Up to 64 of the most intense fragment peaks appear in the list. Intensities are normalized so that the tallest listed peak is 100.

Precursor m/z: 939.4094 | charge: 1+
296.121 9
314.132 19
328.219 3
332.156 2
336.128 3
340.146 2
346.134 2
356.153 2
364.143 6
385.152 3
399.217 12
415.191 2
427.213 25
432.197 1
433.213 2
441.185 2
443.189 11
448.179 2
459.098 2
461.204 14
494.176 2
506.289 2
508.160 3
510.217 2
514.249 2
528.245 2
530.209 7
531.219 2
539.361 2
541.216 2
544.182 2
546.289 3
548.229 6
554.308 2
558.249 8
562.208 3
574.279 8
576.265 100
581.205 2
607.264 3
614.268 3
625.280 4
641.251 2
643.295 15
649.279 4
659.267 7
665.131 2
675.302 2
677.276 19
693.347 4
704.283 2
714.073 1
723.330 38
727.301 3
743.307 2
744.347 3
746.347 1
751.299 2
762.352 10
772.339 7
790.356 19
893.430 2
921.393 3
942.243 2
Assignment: SEFPSELM
P(correct): 0.99
Close rivals: n/a
Modifications: none; Calculated mass: 938.4055 Da; Error: -3.6 ppm; Share of listed intensity explained: 70%; Bonds covered: 6 of 7; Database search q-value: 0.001; Source protein: DNA-binding protein inhibitor ID-2 (ID2, Q02363); Precursor neutral mass: 938.402 Da; Order taken from the database: S1-E2
Peak assignments:
296.121 9 internal-PSE-18
314.132 19 internal-PSE
328.219 3 n/a
332.156 2 internal-FPS
336.128 3 n/a
340.146 2 n/a
346.134 2 n/a
356.153 2 n/a
364.143 6 b(3)
385.152 3 n/a
399.217 12 n/a
415.191 2 n/a
427.213 25 internal-PSEL
432.197 1 n/a
433.213 2 n/a
441.185 2 n/a
443.189 11 b(4)-18
448.179 2 n/a
459.098 2 n/a
461.204 14 b(4)
494.176 2 n/a
506.289 2 n/a
508.160 3 n/a
510.217 2 n/a
514.249 2 n/a
528.245 2 n/a
530.209 7 n/a
531.219 2 n/a
539.361 2 n/a
541.216 2 n/a
544.182 2 n/a
546.289 3 n/a
548.229 6 b(5)
554.308 2 n/a
558.249 8 y(5)-18
562.208 3 n/a
574.279 8 n/a
576.265 100 y(5)
581.205 2 n/a
607.264 3 n/a
614.268 3 n/a
625.280 4 n/a
641.251 2 n/a
643.295 15 n/a
649.279 4 a(6)
659.267 7 b(6)-18
665.131 2 n/a
675.302 2 n/a
677.276 19 b(6)
693.347 4 n/a
704.283 2 n/a
714.073 1 n/a
723.330 38 y(6)
727.301 3 n/a
743.307 2 n/a
744.347 3 n/a
746.347 1 n/a
751.299 2 n/a
762.352 10 a(7)
772.339 7 b(7)-18
790.356 19 b(7)
893.430 2 n/a
921.393 3 parent-18
942.243 2 n/a

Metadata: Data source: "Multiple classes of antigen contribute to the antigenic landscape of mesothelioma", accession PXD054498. Derived from Homo sapiens. Experimental condition: material: pleural effusion cells; clinical group: epithelioid malignant pleural mesothelioma; extract: HLA class I peptides (W6/32 immunoprecipitation). Was there a digestion step? No, the peptides were measured without protease treatment. Instrument used: Bruker Daltonics timsTOF series.